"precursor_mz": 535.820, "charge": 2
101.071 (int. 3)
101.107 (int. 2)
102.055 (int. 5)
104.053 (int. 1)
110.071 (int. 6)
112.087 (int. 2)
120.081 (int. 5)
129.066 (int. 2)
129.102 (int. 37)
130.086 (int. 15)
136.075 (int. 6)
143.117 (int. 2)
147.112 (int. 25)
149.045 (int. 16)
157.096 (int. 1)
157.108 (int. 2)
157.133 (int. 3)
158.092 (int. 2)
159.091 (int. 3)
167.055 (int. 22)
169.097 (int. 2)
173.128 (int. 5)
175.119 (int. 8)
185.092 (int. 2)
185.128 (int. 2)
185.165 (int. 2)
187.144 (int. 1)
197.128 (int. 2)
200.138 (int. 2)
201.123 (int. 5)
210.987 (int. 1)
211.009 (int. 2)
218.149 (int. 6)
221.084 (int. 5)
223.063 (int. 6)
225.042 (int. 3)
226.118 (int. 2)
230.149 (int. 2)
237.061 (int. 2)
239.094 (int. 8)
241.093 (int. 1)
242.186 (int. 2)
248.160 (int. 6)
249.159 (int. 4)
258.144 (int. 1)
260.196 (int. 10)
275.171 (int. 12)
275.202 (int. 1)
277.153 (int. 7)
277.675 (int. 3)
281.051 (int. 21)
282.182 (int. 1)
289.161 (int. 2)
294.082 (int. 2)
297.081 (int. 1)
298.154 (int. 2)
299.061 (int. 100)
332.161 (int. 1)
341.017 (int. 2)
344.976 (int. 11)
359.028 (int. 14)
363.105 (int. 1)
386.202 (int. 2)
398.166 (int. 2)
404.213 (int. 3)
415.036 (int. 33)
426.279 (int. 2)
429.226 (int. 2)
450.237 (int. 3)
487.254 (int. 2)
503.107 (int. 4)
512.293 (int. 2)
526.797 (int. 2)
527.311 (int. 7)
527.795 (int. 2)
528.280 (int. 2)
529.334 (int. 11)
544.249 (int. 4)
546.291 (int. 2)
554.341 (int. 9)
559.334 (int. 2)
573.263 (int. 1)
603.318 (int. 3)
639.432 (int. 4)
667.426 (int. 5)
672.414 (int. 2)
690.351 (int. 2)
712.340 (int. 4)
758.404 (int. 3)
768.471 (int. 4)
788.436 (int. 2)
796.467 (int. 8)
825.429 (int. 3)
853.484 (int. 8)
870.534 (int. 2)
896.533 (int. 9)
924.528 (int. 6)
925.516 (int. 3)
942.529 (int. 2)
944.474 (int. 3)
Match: RLGVQIEGAK
Confidence in the match: high
Next best: none found
Molecular formula: C46H83N15O14; Theoretical neutral mass: 1069.6244 Da; Explained intensity: 31%; Cleavages seen: 6 of 9; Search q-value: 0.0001; Residues whose order the peaks leave open: R1-V4
Peak assignments:
147.11: y1
218.15: y2
275.17: y3
404.21: y4
426.28: b4
554.34: b5
277.68: b5++
667.43: b6
796.47: b7
853.48: b8
924.53: b9
129.10: y1-H2O
130.09: y1-NH3
200.14: y2-H2O
201.12: y2-NH3
258.14: y3-NH3
386.20: y4-H2O
639.43: a6
768.47: a7
896.53: a9
527.31: prec-NH3++
101.07: Imm-Q
101.11: Imm-K
102.06: Imm-E
112.09: Imm-R-NH3
Probably mixed in: KWNDPAITK, 2+, precursor 536.79. Ions: y2 248.16, b3 429.23, y5 529.33, b4 544.25, b6 712.34, y7 758.40, b7 825.43

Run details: Digestion: trypsin. The mass spectrometer was Q Exactive HF.